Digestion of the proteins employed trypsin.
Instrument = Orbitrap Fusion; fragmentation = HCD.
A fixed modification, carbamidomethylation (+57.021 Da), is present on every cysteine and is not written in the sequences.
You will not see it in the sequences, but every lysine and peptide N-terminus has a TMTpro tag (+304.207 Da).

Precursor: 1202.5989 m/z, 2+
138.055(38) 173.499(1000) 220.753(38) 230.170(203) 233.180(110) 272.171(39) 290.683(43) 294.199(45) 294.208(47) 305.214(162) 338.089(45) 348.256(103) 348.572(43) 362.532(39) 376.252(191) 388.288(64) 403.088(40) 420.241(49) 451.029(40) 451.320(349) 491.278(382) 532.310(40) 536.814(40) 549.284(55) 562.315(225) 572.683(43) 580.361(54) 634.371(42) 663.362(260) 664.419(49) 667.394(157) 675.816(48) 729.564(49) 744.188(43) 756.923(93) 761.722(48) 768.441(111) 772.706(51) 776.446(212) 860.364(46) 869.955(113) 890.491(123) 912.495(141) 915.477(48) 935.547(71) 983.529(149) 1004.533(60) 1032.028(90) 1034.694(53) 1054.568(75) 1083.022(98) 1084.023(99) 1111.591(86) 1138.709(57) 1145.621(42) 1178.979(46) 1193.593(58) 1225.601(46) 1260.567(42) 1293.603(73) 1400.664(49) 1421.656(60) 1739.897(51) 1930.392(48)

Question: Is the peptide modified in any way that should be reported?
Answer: No reportable modification.

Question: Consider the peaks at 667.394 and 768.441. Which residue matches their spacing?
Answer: Spacing 101.047 -> threonine (T), residue mass 101.048.

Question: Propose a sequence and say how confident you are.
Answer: ADATLNNCEGAAGSTSEK
Conf.: 0.99
Close rivals: -

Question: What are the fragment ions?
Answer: 305.214: intact tag; 348.256: a_1; 376.252: b_1; 451.320: y_1; 491.278: b_2; 562.315: b_3; 580.361: y_2; 663.362: b_4; 667.394: y_3; 768.441: y_4; 776.446: b_5; 890.491: b_6; 912.495: y_6; 983.529: y_7; 1004.533: b_7; 1054.568: y_8; 1111.591: y_9; 1193.593: precursor-H2O 2+; 1293.603: b_9; 1400.664: y_11; 1421.656: b_11

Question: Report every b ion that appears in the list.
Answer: b1, b2, b3, b4, b5, b6, b7, b9 and b11.

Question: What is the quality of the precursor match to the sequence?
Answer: The deviation from the calculated m/z of 1202.5989 is 0.0 ppm.

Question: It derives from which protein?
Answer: AN1-type zinc finger protein 5 (Zfand5, B5DF11), residues 69 to 86.